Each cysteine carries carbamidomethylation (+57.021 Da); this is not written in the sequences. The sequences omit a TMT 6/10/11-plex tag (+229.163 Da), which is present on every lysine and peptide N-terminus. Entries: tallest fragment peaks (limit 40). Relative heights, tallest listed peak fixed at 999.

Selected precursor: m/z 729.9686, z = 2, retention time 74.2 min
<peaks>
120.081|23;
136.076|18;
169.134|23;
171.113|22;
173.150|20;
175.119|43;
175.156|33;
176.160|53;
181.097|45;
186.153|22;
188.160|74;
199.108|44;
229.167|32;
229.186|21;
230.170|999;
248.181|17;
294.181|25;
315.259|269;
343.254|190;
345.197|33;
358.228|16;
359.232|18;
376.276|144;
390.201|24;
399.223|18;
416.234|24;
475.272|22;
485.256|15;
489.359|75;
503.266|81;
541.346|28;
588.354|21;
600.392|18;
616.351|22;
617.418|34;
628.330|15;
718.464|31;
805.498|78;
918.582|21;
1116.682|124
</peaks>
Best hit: IPTISTQLK
ID confidence: almost certain
Modified residues: only the fixed ones | Matched intensity: 71% | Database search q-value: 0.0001 | Source protein: Vinculin (Vcl, Q64727) | Position in protein: 988-996 | Protein's organism: Mus musculus | Measured neutral mass: 1457.923 Da | Stretches of unproven order: P2-T3
Identified fragments: 376.276 y1 +K | 489.359 y2 +L | 617.418 y3 +Q | 718.464 y4 +T | 805.498 y5 +S | 918.582 y6 +I | 1116.682 y8 +PT | 343.254 b1 +I | 600.392 y3-NH3 | 315.259 a1 | 399.223 int. PTIS | 628.330 int. PTISTQ | 230.170 cleaved tag

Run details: The biological source of the sample is Mus musculus. Enzymatic digestion was performed using trypsin. Mass spectrometer used: Q Exactive HF.